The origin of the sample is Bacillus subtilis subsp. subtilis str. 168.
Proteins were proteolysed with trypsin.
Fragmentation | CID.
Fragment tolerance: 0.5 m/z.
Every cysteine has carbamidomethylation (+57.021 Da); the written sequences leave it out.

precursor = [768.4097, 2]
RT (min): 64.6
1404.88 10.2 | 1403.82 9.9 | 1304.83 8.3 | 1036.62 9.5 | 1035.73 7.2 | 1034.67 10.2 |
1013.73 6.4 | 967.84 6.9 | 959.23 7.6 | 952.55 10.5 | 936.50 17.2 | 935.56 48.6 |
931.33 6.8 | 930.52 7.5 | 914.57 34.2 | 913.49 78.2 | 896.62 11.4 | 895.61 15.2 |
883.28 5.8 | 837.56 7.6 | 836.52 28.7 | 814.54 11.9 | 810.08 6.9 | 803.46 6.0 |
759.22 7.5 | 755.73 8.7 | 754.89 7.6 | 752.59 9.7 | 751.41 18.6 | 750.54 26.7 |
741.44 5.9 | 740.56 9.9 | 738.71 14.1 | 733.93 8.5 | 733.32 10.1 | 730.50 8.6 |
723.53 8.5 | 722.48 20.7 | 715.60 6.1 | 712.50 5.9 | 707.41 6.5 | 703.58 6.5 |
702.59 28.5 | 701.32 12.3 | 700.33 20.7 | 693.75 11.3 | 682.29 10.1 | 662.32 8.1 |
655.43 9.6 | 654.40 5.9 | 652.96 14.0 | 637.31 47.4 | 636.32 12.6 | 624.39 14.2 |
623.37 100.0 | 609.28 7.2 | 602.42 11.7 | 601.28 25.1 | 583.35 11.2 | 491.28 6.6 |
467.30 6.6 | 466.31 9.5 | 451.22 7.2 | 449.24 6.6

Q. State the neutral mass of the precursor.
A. 1534.805 Da, from (m/z − 1.00728) × 2.

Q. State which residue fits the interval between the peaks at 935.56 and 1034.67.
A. The peaks are 99.11 apart, matching valine (V) with residue mass 99.07.

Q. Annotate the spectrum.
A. 583.35 is b6-H2O; 601.28 is b6; 602.42 is b6 13C; 623.37 is y5; 624.39 is y5 13C; 682.29 is b7-H2O; 700.33 is b7; 701.32 is b7 13C; 722.48 is y6; 723.53 is y6 13C; 814.54 is b8; 836.52 is y7; 837.56 is y7 13C; 895.61 is b9-H2O; 913.49 is b9; 914.57 is b9 13C; 935.56 is y8; 936.50 is y8 13C; 1034.67 is y9; 1035.73 is y9 13C; 1304.83 is b12; 1403.82 is b13; 1404.88 is b13 13C

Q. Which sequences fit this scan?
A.
1) TETGLVVNVPFFVN 99%

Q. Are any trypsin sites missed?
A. It has none.